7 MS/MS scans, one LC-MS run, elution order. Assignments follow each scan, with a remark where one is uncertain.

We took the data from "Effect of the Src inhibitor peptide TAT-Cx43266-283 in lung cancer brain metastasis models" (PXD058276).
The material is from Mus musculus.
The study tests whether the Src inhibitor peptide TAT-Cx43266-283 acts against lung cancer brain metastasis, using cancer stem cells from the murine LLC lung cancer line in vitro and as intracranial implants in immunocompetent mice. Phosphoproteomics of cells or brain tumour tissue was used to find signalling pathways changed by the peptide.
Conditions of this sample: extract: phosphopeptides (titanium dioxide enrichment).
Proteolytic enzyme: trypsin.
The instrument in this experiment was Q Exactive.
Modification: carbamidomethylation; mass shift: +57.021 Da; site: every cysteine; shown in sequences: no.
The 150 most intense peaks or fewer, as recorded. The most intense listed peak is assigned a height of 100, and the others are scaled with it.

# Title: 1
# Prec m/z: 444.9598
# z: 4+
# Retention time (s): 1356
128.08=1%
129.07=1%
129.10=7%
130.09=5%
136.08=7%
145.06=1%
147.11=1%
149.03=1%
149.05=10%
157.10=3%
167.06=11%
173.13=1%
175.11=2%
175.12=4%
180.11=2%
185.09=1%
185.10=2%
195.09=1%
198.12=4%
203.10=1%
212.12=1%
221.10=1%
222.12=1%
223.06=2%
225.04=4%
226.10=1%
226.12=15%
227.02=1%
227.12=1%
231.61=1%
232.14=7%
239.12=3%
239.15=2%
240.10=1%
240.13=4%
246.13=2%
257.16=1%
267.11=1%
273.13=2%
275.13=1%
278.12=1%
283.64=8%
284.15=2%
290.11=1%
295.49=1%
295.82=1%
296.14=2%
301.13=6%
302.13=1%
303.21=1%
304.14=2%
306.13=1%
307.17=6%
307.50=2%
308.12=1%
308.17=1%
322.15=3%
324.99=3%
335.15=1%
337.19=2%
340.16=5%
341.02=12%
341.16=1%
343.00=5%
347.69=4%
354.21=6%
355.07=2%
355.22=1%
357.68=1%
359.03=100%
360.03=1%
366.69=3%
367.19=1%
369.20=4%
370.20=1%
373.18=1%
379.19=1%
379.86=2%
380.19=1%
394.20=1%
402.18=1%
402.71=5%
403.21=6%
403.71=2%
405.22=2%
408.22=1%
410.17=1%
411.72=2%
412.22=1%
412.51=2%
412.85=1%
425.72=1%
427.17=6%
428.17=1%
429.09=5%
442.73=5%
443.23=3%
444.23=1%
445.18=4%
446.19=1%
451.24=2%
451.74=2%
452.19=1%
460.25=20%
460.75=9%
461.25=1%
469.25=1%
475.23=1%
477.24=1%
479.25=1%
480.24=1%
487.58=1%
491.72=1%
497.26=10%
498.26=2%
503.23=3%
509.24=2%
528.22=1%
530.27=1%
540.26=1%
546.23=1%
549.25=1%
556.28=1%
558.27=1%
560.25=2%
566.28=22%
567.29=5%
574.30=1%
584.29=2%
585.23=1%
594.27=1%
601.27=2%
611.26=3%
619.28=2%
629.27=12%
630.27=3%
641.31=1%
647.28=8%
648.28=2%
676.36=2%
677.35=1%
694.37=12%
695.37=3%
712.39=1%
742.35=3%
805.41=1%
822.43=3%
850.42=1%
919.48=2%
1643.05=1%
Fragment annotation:
136.08 immonium Y
175.11 a2
175.12 y1
185.09 b2-H2O
185.10 y3++
203.10 b2
232.14 y2
283.64 y5-H3PO4++
284.15 y5-H3PO4++ iso1
290.11 internal YGS-H2O
308.12 internal YGS
322.15 b3-H2O
340.16 b3
347.69 y6-H3PO4++
354.21 internal PQK
355.22 internal PQK iso1
369.20 y3
370.20 y3 iso1
411.72 y7-H3PO4++
412.22 y7-H3PO4++ iso1
445.18 internal HYGS
446.19 internal HYGS iso1
460.25 y8-H3PO4++
460.75 y8-H3PO4++ iso1
461.25 y8-H3PO4++ iso2
479.25 y4-H2O
480.24 y4-NH3
497.26 y4
498.26 y4 iso1
503.23 b4
509.24 y8++
560.25 b5
566.28 y5-H3PO4
567.29 y5-H3PO4 iso1
619.28 a6
629.27 b6-H2O
630.27 b6-H2O iso1
647.28 b6
648.28 b6 iso1
694.37 y6-H3PO4
695.37 y6-H3PO4 iso1
742.35 b7-H2O
822.43 y7-H3PO4
919.48 y8-H3PO4
Candidates, best first: {"TTHYGSLPQKS[Phospho]QHGR": "99%"}
Calculated monoisotopic mass: 1775.8104 Da; Taxon: Mus musculus

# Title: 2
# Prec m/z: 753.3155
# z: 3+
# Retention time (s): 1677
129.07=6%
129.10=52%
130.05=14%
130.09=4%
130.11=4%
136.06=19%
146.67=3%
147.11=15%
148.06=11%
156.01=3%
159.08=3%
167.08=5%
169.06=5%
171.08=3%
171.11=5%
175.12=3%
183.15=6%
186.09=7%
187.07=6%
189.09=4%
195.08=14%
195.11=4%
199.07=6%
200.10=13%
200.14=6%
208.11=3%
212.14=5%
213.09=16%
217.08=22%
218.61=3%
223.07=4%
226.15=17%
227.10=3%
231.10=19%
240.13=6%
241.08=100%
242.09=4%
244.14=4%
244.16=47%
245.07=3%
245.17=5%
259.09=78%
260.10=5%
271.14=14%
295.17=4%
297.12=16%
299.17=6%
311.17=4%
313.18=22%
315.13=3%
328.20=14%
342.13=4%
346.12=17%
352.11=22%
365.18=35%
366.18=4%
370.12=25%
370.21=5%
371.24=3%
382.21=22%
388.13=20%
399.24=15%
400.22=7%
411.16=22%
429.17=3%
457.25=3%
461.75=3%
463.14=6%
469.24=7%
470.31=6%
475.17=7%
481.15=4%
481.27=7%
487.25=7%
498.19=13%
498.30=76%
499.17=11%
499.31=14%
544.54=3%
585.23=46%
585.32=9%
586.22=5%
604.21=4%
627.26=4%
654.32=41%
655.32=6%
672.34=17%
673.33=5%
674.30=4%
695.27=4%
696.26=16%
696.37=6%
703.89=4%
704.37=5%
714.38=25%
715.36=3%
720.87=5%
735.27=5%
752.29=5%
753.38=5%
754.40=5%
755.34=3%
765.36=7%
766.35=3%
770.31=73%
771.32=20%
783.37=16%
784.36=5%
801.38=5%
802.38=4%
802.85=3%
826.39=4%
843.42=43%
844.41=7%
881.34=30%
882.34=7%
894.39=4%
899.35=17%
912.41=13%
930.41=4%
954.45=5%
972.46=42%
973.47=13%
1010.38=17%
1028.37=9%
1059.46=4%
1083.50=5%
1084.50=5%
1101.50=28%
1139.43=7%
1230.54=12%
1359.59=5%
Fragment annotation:
129.10 y1-H2O
130.09 y1-NH3
130.11 y1-H2O iso1
147.11 y1
159.08 internal EG-CO
169.06 internal EG-H2O
171.11 internal AV
186.09 internal GQ
187.07 internal EG
189.09 internal SE-CO
199.07 internal SE-H2O
200.10 internal AQ
200.14 b2
217.08 internal SE
226.15 y2-H2O
231.10 internal EE-CO
241.08 internal EE-H2O
242.09 internal EE-H2O iso1
244.16 y2
245.17 y2 iso1
259.09 internal EE
260.10 internal EE iso1
271.14 internal AQA
297.12 internal EGQ-H2O
299.17 internal QAV
311.17 b3-NH3
313.18 y3-H3PO4
315.13 internal EGQ
328.20 b3
346.12 internal SEE
370.12 internal EEE-H2O
370.21 internal AQAV
371.24 a4
382.21 b4-NH3
388.13 internal EEE
399.24 b4
400.22 y4-H3PO4
411.16 y3
470.31 a5
475.17 internal SEEE
481.27 b5-NH3
487.25 y5-H3PO4
498.19 y4
498.30 b5
499.31 b5 iso1
585.23 y5
672.34 y7-H3PO4
695.27 y6-H2O
696.26 y6-NH3
696.37 b7-H2O
714.38 b7
770.31 y7
771.32 y7 iso1
801.38 y8-H3PO4
802.38 y8-H3PO4 iso1
826.39 b8-NH3
843.42 b8
881.34 y8-H2O
882.34 y8-H2O iso1
899.35 y8
930.41 y9-H3PO4
954.45 b9-H2O
972.46 b9
973.47 b9 iso1
1010.38 y9-H2O
1059.46 y10-H3PO4
1083.50 b10-H2O
1084.50 b10-H2O iso1
1101.50 b10
1139.43 y10-H2O
1230.54 b11
1359.59 b12
Candidates, best first: {"KAQAVSEEEEEEEGQSSS[Phospho]PK": "99%"}
Calculated monoisotopic mass: 2256.9271 Da; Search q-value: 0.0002; Taxon: Mus musculus

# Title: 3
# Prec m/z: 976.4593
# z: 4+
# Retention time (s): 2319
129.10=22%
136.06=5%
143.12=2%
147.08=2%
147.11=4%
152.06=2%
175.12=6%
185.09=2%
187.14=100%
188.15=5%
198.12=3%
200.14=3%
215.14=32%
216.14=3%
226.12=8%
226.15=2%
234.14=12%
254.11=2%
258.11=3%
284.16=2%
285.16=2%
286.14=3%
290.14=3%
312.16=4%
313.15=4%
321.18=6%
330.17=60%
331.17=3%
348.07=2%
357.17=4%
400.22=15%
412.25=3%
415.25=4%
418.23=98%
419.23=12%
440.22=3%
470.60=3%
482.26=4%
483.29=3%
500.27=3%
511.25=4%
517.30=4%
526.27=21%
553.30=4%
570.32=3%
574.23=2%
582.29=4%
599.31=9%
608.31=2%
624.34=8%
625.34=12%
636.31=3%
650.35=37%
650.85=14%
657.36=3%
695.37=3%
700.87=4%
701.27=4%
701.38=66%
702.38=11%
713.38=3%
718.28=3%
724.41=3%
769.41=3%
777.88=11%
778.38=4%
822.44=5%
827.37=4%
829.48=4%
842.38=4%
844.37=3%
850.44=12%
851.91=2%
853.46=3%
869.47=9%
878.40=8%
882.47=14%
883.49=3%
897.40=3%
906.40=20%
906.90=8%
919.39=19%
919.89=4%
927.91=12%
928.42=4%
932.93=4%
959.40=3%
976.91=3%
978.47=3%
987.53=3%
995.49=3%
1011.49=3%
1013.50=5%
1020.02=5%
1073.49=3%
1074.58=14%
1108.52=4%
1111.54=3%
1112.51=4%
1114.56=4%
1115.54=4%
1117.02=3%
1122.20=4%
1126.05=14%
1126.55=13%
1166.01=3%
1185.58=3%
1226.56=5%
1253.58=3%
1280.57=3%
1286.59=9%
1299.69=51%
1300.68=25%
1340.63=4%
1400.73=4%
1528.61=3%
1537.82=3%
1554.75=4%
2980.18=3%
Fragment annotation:
129.10 y1-H2O
147.11 y1
185.09 internal PS
187.14 a2
188.15 a2 iso1
198.12 internal PQ-CO
200.14 internal KA
215.14 b2
226.12 internal PQ
226.15 internal KP
234.14 y2
284.16 internal PSV
286.14 internal DLG
312.16 b3-H2O
313.15 internal PQS
321.18 y3
330.17 b3
331.17 b3 iso1
357.17 internal DLGA
400.22 y4-H2O
412.25 internal KPSV
415.25 y8++
418.23 y4
419.23 y4 iso1
482.26 b5-H2O
500.27 b5
517.30 y5
553.30 b6-H2O
599.31 internal PQSSAK
624.34 b7-H2O
650.35 y13++
650.85 y13++ iso1
695.37 b8-H2O
700.87 y14++
701.38 y7
702.38 y7 iso1
713.38 b8
769.41 y15++
777.88 b16-H3PO4++
778.38 b16-H3PO4++ iso1
822.44 a9
829.48 y8
850.44 b9
883.49 y9-NH3
932.93 b18++
987.53 y10
995.49 b10-H2O
1011.49 y20-NH3++
1013.50 b10
1020.02 y20++
1074.58 y11
1114.56 b11
1126.05 y22++
1126.55 y22++ iso1
1253.58 b25-H3PO4++
1286.59 b13
1299.69 y13
1300.68 y13 iso1
1400.73 y14
1537.82 y15
1554.75 b16-H3PO4
Candidates, best first: {"TIDLGAAAHYTGDKAS[Phospho]PDQNASTHTPQSSAKPSVPSSK": "99%"}
Calculated monoisotopic mass: 3901.8120 Da; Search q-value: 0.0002; Taxon: Mus musculus

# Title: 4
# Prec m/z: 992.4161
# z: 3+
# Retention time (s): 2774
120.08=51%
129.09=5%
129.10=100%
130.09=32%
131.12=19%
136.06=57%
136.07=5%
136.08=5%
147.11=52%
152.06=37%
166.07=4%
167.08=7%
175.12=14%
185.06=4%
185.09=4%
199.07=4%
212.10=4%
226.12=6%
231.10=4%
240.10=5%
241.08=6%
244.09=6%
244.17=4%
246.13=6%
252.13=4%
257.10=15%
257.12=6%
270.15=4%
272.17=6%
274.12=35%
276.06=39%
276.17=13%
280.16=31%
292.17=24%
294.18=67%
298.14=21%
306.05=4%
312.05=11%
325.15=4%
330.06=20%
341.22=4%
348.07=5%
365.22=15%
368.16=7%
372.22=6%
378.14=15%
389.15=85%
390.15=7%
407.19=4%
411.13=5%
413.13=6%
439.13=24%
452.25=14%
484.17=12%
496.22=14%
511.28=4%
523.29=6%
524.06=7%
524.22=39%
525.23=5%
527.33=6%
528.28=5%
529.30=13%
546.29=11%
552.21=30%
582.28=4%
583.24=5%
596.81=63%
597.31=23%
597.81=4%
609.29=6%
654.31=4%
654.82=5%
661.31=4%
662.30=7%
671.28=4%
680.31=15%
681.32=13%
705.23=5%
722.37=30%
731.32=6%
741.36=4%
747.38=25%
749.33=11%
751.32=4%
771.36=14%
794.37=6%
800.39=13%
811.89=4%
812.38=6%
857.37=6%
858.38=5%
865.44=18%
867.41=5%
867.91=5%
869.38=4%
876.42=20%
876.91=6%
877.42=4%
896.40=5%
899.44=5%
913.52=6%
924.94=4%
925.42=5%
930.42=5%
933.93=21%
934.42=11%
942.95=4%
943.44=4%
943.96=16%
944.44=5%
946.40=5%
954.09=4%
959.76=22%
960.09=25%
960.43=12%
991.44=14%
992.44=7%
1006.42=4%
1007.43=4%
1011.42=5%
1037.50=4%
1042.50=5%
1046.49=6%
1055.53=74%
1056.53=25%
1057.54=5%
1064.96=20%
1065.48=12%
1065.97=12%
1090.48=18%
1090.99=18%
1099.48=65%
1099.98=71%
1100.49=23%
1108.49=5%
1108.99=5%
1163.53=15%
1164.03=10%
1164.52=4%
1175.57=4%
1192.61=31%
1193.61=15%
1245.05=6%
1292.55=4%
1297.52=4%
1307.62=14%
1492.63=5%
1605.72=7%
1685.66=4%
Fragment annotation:
120.08 immonium F
129.10 y1-H2O
130.09 y1-NH3
136.08 immonium Y
147.11 y1
167.08 internal PS-H2O
185.09 internal PS
246.13 a2
274.12 b2
276.06 internal CD
276.17 y2-H2O
292.17 internal YK
294.18 y2
365.22 y3
389.15 b3
390.15 b3 iso1
407.19 internal DYK
439.13 internal CDY
452.25 y4
511.28 y10++
523.29 y5
524.22 a4
552.21 b4
596.81 y12++
597.31 y12++ iso1
597.81 y12++ iso2
654.31 y13++
654.82 y13++ iso1
662.30 b5-H2O
680.31 b5
681.32 b5 iso1
747.38 y15++
749.33 b6-H3PO4
811.89 y16++
865.44 y9
867.41 y17-H2O++
867.91 y17-H2O++ iso1
876.42 y17++
876.91 y17++ iso1
896.40 b7-H3PO4
925.42 y18-NH3++
933.93 y18++
959.76 precursor-H3PO4+++
960.09 precursor-H3PO4+++ iso1
960.43 precursor-H3PO4+++ iso2
1011.42 b8-H3PO4
1064.96 y20++
1099.48 y21-H3PO4++
1099.98 y21-H3PO4++ iso1
1100.49 y21-H3PO4++ iso2
1163.53 y22-H3PO4++
1164.03 y22-H3PO4++ iso1
1164.52 y22-H3PO4++ iso2
1175.57 y12-NH3
1192.61 y12
1193.61 y12 iso1
1245.05 y23-H3PO4++
1292.55 b24-H3PO4++
1297.52 b23-NH3++
1307.62 y13
1685.66 b14-H3PO4
Candidates, best first: {"ICDYKS[Phospho]FDDEESVDGNRPSSAASAFK": "99%"}
Calculated monoisotopic mass: 2974.2328 Da; Taxon: Mus musculus

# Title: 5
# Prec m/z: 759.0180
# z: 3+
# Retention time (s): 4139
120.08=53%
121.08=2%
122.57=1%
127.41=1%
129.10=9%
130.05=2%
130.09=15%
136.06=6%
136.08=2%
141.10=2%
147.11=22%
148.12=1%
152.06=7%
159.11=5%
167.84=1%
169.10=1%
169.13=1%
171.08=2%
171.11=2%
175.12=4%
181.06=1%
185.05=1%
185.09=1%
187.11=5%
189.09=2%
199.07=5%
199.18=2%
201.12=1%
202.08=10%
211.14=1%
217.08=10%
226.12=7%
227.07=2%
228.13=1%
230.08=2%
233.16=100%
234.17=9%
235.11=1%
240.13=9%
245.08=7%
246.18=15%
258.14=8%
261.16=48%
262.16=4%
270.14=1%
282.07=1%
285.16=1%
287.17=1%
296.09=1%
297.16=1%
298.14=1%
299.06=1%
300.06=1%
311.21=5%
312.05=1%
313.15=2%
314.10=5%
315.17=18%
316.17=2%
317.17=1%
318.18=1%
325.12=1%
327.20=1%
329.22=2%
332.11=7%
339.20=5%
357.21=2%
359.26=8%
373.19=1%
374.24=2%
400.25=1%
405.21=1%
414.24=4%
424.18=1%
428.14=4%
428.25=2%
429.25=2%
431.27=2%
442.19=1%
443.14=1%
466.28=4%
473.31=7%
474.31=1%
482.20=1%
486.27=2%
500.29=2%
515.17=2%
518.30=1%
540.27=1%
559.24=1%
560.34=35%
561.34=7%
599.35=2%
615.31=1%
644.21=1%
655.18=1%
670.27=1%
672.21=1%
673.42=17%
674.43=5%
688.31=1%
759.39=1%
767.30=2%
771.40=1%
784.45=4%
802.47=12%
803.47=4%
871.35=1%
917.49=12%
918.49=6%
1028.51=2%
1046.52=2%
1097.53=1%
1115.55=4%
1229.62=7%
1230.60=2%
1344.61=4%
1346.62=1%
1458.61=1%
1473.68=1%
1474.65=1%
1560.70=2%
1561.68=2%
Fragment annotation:
120.08 immonium F
121.08 immonium F iso1
129.10 y1-H2O
130.09 y1-NH3
147.11 y1
148.12 y1 iso1
159.11 internal SV-CO
169.10 internal SV-H2O
171.11 internal IG
187.11 internal SV
189.09 internal SE-CO
199.07 internal SE-H2O
201.12 internal IS
202.08 internal SN
217.08 internal SE
227.07 internal ED-H2O
228.13 internal NL
230.08 internal DN
233.16 a2
234.17 a2 iso1
240.13 internal IGS-H2O
245.08 internal ED
246.18 y2
258.14 internal IGS
261.16 b2
262.16 b2 iso1
297.16 internal ISN-H2O
314.10 internal SED-H2O
315.17 internal ISN
327.20 internal NLV
332.11 internal SED
357.21 internal IGSV
359.26 y3
374.24 b3
414.24 internal SNLV
428.25 internal ISNL
431.27 b4
473.31 y4
474.31 y4 iso1
500.29 b5-H2O
518.30 b5
560.34 y5
561.34 y5 iso1
599.35 b6-H2O
615.31 y11-H3PO4++
673.42 y6
674.43 y6 iso1
784.45 y7-H2O
802.47 y7
803.47 y7 iso1
917.49 y8
918.49 y8 iso1
1046.52 y9
1115.55 y10-H3PO4
1229.62 y11-H3PO4
1344.61 y12-H3PO4
1473.68 y13-H3PO4
1560.70 y14-H3PO4
Candidates, best first: {"FIIGSVSEDNS[Phospho]EDEISNLVK": "95%"}
Calculated monoisotopic mass: 2274.0305 Da; Taxon: Mus musculus

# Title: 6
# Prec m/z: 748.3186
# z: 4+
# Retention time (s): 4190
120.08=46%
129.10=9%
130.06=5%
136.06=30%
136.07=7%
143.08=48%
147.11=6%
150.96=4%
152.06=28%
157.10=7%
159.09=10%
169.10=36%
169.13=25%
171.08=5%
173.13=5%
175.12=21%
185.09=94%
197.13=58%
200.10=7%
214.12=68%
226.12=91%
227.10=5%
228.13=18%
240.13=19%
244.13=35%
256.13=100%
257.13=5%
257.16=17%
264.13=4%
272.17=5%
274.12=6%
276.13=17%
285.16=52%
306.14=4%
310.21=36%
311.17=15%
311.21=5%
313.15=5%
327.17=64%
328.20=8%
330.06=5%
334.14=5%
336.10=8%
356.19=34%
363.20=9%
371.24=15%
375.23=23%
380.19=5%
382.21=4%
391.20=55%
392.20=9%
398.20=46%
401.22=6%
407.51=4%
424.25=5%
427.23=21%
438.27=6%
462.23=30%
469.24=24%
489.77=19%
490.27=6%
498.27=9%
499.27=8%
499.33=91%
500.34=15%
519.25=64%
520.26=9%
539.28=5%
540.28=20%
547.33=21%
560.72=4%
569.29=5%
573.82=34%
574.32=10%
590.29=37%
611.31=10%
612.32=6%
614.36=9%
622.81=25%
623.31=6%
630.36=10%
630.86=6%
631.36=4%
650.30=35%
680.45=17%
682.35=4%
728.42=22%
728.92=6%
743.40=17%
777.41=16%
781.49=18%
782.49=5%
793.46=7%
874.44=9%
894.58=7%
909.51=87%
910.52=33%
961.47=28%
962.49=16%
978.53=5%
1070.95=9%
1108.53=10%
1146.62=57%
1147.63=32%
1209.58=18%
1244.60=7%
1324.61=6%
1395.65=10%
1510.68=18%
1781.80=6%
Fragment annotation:
120.08 immonium F
129.10 y1-H2O
147.11 y1
157.10 a2
159.09 immonium W
185.09 b2
200.10 internal AAG
214.12 internal AAA
228.13 a3
256.13 b3
257.13 b3 iso1
285.16 internal AAAA
327.17 b4
363.20 y6-H2O++
380.19 b5-H2O
398.20 b5
469.24 b6
499.33 y4
500.34 y4 iso1
540.28 b7
611.31 b8
612.32 b8 iso1
614.36 y5
682.35 b9
743.40 y6
874.44 y7
961.47 y8
1209.58 y10
1324.61 y11
1395.65 y12
1510.68 y13
Candidates, best first: {"[Acetyl]-AAAAAAAAAAGDS[Phospho]DSWDADTFSMEDPVRK": "50%", "[Acetyl]-AAAAAAAAAAGDSDS[Phospho]WDADTFSMEDPVRK": "45%"}
The doubt is over which residue is modified.

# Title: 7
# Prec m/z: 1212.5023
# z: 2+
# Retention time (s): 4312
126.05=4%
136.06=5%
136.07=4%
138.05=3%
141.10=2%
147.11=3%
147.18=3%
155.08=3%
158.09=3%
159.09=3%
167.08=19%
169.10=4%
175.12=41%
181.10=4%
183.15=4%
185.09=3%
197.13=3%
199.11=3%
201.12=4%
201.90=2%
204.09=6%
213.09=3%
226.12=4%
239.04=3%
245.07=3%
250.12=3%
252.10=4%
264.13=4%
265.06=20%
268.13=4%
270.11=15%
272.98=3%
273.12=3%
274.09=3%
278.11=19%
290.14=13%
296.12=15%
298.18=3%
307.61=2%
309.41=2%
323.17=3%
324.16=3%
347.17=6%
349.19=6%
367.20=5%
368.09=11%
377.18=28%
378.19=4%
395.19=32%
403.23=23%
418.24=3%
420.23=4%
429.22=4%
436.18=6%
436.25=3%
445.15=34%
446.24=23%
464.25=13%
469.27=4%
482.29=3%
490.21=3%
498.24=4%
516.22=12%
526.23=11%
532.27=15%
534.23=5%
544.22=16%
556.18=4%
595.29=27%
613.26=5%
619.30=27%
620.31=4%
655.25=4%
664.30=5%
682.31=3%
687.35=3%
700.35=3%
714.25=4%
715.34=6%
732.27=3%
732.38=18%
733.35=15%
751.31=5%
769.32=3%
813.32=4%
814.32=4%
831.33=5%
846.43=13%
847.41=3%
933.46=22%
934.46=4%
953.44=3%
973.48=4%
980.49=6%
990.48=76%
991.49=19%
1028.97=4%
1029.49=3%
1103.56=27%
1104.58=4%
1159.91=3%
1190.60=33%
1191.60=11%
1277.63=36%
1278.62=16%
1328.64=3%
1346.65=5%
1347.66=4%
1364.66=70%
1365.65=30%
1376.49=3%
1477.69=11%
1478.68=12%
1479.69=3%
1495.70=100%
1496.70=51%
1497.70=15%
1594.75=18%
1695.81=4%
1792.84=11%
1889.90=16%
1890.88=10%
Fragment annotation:
158.09 y1-NH3
175.12 y1
181.10 internal PT-H2O
199.11 internal PT
201.12 internal TV
239.04 b2
265.06 internal PS[Phospho]
270.11 b3-H3PO4
273.12 y2-NH3
290.14 y2
298.18 internal PTV
368.09 b3
403.23 y3
429.22 internal PTVM
532.27 y4
619.30 y5
620.31 y5 iso1
732.38 y6
831.33 b8-H3PO4
846.43 y7
933.46 y8
934.46 y8 iso1
990.48 y9
991.49 y9 iso1
1028.97 y19++
1103.56 y10
1190.60 y11
1191.60 y11 iso1
1277.63 y12
1346.65 y13-H2O
1347.66 y13-H2O iso1
1364.66 y13
1477.69 y14-H2O
1478.68 y14-NH3
1479.69 y14-NH3 iso1
1495.70 y14
1496.70 y14 iso1
1497.70 y14 iso2
1695.81 y16
Candidates, best first: {"S[Phospho]AEPS[Phospho]PTVMSSSLGSNLSELDR": "98%"}
Calculated monoisotopic mass: 2422.9965 Da; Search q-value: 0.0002; Taxon: Mus musculus